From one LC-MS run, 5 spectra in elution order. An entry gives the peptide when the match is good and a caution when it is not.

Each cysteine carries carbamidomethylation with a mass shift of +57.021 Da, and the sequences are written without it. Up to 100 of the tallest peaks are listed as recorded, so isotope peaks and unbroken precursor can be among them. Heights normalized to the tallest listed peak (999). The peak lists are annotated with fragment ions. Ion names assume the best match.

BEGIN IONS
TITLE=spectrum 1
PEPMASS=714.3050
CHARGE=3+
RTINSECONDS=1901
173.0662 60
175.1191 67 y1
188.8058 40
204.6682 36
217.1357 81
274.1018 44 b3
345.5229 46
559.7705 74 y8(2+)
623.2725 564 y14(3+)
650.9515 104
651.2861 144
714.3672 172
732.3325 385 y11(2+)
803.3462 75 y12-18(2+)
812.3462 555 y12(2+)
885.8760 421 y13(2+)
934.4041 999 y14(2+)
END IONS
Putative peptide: GDTPFCSEECRQEQIER, probability 0.90
Share of listed intensity explained: 82%; From protein: FCS-Like Zinc finger 1 (FLZ1, Q9FGQ9); Position in protein: 119-135

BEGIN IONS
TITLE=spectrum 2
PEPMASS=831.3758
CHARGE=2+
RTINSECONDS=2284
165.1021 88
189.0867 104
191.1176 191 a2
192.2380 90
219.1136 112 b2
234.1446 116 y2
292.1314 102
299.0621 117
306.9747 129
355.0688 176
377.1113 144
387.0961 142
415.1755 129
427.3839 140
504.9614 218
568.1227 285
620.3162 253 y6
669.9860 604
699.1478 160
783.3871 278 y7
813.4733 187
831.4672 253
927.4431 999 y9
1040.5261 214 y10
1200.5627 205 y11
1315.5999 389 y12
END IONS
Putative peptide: AFQDCIGSYGSEISK, probability 0.99
Share of listed intensity explained: 47%; From protein: (thale cress) hypothetical protein (At5g64400, A0A178UEN0); Position in protein: 109-123

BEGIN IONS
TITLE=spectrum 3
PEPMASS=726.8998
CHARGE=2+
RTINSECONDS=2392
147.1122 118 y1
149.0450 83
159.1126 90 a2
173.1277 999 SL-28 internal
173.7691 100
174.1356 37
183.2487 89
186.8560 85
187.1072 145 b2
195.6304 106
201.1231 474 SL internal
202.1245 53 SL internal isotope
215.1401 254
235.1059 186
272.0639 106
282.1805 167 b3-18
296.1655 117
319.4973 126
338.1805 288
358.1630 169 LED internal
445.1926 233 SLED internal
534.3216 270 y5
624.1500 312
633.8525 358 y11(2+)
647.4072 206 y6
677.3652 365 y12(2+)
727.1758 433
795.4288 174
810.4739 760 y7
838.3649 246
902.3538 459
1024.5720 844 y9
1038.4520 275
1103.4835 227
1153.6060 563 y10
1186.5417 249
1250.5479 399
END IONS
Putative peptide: VSLEDVYLGTTKK, probability 0.99
Share of listed intensity explained: 57%; From protein: Chaperone protein dnaJ 2 (ATJ2, P42825); Position in protein: 128-140

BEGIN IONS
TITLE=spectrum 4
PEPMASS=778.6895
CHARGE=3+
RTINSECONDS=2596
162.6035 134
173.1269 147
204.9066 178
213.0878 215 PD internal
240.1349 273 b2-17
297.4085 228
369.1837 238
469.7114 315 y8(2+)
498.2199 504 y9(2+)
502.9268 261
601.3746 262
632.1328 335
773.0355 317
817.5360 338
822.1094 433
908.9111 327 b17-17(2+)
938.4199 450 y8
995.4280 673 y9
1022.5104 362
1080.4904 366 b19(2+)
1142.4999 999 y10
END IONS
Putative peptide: QKDNPDYAFLFGGEGHGYYR, probability 0.60 / other, probability 0.40

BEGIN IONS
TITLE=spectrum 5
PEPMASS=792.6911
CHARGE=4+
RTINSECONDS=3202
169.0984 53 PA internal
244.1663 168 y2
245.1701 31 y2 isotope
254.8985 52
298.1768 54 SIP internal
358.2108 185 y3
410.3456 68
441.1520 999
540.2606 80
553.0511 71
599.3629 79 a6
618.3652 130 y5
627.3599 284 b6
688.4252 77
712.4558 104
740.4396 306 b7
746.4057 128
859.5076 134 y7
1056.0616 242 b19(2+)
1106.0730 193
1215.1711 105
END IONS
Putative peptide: RIGVNSIPAIEEVNIFKDDVVIQFINPK, probability 0.90
Share of listed intensity explained: 47%

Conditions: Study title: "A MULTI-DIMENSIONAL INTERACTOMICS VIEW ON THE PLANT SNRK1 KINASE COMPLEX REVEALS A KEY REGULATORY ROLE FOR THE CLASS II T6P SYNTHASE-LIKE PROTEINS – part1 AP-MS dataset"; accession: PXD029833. The specimen is from Arabidopsis thaliana. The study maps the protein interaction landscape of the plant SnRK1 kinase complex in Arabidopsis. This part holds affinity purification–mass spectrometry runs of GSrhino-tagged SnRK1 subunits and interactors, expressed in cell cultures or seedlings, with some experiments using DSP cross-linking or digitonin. Digestion enzyme: trypsin.